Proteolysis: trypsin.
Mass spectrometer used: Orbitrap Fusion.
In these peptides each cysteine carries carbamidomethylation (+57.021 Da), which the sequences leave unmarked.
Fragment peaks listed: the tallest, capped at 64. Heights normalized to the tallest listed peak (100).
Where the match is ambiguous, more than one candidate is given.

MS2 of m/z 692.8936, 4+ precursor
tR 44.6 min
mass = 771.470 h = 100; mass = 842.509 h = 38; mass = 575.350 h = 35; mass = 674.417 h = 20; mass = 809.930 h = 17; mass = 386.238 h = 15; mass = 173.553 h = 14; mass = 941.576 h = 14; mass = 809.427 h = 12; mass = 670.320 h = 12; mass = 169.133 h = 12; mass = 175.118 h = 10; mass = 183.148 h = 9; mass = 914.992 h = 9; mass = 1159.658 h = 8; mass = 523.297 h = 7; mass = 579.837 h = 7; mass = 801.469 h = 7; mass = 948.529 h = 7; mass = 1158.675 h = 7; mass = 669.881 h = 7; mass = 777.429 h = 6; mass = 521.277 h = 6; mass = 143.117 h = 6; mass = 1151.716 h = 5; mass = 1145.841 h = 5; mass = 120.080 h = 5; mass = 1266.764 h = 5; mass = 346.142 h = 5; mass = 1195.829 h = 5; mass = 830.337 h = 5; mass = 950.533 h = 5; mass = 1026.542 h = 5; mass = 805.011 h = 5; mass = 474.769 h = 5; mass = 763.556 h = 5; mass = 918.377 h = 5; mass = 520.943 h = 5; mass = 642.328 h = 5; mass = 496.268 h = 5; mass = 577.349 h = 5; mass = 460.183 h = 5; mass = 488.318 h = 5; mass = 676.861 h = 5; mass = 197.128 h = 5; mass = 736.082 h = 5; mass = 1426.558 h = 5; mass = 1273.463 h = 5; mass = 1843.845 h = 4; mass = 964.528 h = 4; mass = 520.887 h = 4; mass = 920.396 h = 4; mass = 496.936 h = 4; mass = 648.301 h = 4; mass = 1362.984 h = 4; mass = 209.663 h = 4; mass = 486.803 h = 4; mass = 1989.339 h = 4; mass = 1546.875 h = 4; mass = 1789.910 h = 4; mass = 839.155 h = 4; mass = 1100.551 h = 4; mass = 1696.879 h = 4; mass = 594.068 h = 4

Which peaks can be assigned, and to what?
[(175.12, "y1 +R"), (488.32, "y4 +SLL"), (575.35, "y5 +S"), (674.42, "y6 +V"), (771.47, "y7 +P"), (386.24, "y7++"), (842.51, "y8 +A"), (941.58, "y9 +V"), (1151.72, "y11 +PL"), (801.47, "b7"), (948.53, "b8 +F"), (474.77, "b8++"), (523.30, "b9++ +P"), (1158.68, "b10 +L"), (579.84, "b10++"), (520.94, "b14+++"), (809.43, "b15++ +G"), (669.88, "b12-H2O++"), (1696.88, "b16-H2O"), (169.13, "internal-PV-CO"), (197.13, "internal-PV"), (346.14, "internal-PTM(ox)"), (460.18, "internal-PTM(ox)GG"), (120.08, "imm. F"), (521.28, "b14+++ isotope"), (809.93, "b15++ isotope")]

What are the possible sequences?
KKQM(ox)VGIFPLPTM(ox)GGPLVAPVSSLLR (prob. 99%)

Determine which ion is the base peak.
The ion observed at m/z 771.470 is y7. It represents the last 7 residues (PVSSLLR), charge 1+.